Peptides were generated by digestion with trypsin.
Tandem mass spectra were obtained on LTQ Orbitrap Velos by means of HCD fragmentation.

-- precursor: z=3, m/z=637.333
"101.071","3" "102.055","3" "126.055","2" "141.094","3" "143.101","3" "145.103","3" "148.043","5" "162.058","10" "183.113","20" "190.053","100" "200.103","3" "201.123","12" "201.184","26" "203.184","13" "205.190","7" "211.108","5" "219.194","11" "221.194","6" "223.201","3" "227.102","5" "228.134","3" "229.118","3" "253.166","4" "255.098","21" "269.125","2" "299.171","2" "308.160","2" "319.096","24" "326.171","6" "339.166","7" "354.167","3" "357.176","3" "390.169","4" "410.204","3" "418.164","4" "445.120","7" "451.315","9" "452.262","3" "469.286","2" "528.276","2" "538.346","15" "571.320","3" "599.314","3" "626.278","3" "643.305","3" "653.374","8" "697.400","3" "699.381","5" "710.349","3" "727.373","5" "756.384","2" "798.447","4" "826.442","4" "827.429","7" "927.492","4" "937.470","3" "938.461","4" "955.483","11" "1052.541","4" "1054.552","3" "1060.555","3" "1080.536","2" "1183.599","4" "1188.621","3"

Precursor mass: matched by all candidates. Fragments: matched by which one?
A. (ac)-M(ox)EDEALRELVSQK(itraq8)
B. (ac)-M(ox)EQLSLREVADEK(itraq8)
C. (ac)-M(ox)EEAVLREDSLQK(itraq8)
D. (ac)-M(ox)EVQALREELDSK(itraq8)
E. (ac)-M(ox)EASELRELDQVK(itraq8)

Option D: (ac)-M(ox)EVQALREELDSK(itraq8). How many b and y ions does each candidate match? 3 for A, 3 for B, 3 for C, 6 for D and 3 for E.

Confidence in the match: 0.99
Matched peaks:
- b1, 190.053
- b2, 319.096
- b2-CH4SO, 255.098
- y2, 538.346
- prec 2+, 955.483
- a1, 162.058
- y1, 451.315
- y3, 653.374
- internal EVQ-H2O, 339.166
- b3, 418.164
- a3, 390.169
- immonium Q, 101.071
- internal EVQ, 357.176
- immonium E, 102.055
- b3-CH4SO, 354.167
- internal VQA, 299.171
- b9-CH4SO, 1080.536
- internal QALR, 469.286
- internal LREE, 528.276